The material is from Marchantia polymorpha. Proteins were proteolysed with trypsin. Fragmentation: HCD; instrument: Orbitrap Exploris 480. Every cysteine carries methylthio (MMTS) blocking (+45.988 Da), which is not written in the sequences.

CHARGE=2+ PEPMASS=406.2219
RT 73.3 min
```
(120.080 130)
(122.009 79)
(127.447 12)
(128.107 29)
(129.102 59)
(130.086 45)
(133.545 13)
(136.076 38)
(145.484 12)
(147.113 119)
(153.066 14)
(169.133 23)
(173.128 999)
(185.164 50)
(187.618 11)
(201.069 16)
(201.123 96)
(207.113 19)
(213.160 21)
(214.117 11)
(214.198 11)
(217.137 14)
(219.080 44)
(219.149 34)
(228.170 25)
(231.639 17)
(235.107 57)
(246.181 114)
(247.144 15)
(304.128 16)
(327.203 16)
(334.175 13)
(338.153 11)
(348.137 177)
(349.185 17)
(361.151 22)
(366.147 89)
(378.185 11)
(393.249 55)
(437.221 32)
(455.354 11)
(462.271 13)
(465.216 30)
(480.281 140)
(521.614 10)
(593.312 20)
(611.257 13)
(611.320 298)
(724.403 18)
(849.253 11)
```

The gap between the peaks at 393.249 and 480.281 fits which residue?
Peak-to-peak difference 87.032; matches serine (S), residue mass 87.032.

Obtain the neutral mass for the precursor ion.
810.429 Da, which is the difference m/z − 1.00728 multiplied by 2.

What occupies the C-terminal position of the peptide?
That is lysine (K).

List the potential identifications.
SLMSFVK (prob. 99%)

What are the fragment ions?
120.080,imm F
129.102,y1-H2O
130.086,y1-NH3
147.113,y1
173.128,a2
201.069,internal MS-H2O
201.123,b2
207.113,internal SF-CO
219.080,internal MS
219.149,internal FV-CO
228.170,y2-H2O
231.639,y4-H2O++
235.107,internal SF
246.181,y2
247.144,internal FV
334.175,internal SFV
348.137,internal MSF-H2O
366.147,internal MSF
393.249,y3
462.271,y4-H2O
465.216,internal MSFV
480.281,y4
593.312,y5-H2O
611.320,y5
724.403,y6

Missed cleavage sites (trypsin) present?
There are none.

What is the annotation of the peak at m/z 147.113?
The peak at m/z 147.113 is the ion y1, which here means the last residue (K), charge 1+.